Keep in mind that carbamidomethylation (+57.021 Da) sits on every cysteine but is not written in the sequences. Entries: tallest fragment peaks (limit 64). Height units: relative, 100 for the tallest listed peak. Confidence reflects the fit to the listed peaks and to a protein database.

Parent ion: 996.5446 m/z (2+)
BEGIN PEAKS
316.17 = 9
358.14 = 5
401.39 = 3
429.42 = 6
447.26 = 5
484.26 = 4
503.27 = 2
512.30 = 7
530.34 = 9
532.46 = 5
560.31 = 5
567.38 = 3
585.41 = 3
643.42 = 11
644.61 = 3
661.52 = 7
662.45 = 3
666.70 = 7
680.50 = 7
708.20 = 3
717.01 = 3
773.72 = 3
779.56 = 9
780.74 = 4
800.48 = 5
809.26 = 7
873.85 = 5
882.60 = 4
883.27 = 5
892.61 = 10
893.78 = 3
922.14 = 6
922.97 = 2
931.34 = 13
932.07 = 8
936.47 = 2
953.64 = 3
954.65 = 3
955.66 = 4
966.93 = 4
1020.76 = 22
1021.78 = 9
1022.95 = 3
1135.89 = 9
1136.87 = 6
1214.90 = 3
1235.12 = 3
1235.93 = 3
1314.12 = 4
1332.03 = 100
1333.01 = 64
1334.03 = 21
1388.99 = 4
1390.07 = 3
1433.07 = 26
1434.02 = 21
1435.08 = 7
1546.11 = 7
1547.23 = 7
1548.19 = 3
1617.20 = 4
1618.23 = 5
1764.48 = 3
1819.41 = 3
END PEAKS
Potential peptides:
#1 MPFALTPVDKLVQFMVR - 99%
PTMs: none
Backbone bonds with an ion: 10 of 16
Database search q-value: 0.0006
Measured neutral mass: 1991.075 Da
Order not fixed by the main ion series: P2-F3, P7-V8, Q13-R17
Peak annotations:
BEGIN PEAKS
316.17 = 9 unknown
358.14 = 5 unknown
401.39 = 3 unknown
429.42 = 6 b4-H2O
447.26 = 5 b4
484.26 = 4 unknown
503.27 = 2 unknown
512.30 = 7 unknown
530.34 = 9 unknown
532.46 = 5 a5
560.31 = 5 b5
567.38 = 3 unknown
585.41 = 3 unknown
643.42 = 11 b6-H2O
644.61 = 3 b6-H2O M+1
661.52 = 7 b6
662.45 = 3 unknown
666.70 = 7 y11 2+
680.50 = 7 y5
708.20 = 3 unknown
717.01 = 3 unknown
773.72 = 3 y13 2+
779.56 = 9 y6
780.74 = 4 y6 M+1
800.48 = 5 unknown
809.26 = 7 y14 2+
873.85 = 5 unknown
882.60 = 4 unknown
883.27 = 5 unknown
892.61 = 10 y7
893.78 = 3 y7 M+1
922.14 = 6 unknown
922.97 = 2 unknown
931.34 = 13 y16 2+
932.07 = 8 unknown
936.47 = 2 unknown
953.64 = 3 unknown
954.65 = 3 b9-H2O
955.66 = 4 unknown
966.93 = 4 unknown
1020.76 = 22 y8
1021.78 = 9 y8 M+1
1022.95 = 3 unknown
1135.89 = 9 y9
1136.87 = 6 y9 M+1
1214.90 = 3 unknown
1235.12 = 3 unknown
1235.93 = 3 unknown
1314.12 = 4 unknown
1332.03 = 100 y11
1333.01 = 64 y11 M+1
1334.03 = 21 unknown
1388.99 = 4 unknown
1390.07 = 3 unknown
1433.07 = 26 y12
1434.02 = 21 y12 M+1
1435.08 = 7 unknown
1546.11 = 7 y13
1547.23 = 7 y13 M+1
1548.19 = 3 unknown
1617.20 = 4 y14
1618.23 = 5 y14 M+1
1764.48 = 3 unknown
1819.41 = 3 unknown
END PEAKS

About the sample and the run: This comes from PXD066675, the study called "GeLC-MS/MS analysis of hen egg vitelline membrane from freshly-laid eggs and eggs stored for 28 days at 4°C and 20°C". The origin of the sample is Gallus gallus. Recorded for this sample: strain: Lohmann Tradition laying hens; material: egg vitelline membrane; time: 28 days storage; treatment: storage at 20 °C. Proteins were cut into peptides with trypsin. Data were collected on LTQ Orbitrap Velos. The fragment scans are low resolution (about ±0.5 m/z).